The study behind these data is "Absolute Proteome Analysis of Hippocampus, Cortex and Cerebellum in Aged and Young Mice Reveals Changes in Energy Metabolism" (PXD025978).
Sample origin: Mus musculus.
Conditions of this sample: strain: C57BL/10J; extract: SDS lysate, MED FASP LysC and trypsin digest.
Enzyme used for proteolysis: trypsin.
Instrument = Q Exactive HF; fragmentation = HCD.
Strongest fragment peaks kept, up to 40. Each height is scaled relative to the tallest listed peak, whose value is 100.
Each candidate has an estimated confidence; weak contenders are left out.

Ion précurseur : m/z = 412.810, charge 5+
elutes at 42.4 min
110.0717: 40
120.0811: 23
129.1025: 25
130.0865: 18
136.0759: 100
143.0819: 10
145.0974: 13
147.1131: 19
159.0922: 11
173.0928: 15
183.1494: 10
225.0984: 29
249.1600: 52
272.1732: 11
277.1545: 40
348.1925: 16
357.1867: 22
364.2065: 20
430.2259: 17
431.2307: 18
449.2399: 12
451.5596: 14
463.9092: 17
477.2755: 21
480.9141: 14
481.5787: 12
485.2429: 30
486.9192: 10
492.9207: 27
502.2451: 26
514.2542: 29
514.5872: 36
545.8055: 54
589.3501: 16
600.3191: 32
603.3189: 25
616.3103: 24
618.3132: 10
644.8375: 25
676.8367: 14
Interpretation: YLATASTM(+15.99)DHARHGFLPR
ID confidence: very high
Modifications: oxidation on M8
Molecular formula: C90H138N28O26S
Bond coverage: 11 of 17
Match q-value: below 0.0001
Source protein: Myelin basic protein (Mbp, P04370)
Neutral mass: 2059.014 Da
Order not shown by the fragments: Y1-L2, A11-H13, G14-L16, P17-R18
Fragment assignments: 110.0717 [H immonium], 120.0811 [F immonium], 136.0759 [Y immonium], 145.0974 [AT-28 internal], 173.0928 [AT internal], 249.1600 [a2], 272.1732 [y2], 277.1545 [b2], 348.1925 [b3], 364.2065 [y9^3], 431.2307 [b4-18], 449.2399 [b4], 451.5596 [y11^3], 477.2755 [y8^2], 485.2429 [y12^3], 514.2542 [y13^3], 514.5872 [y13^3+i], 545.8055 [y9^2], 589.3501 [y5], 603.3189 [y10^2], 644.8375 [y11-64^2], 676.8367 [y11^2]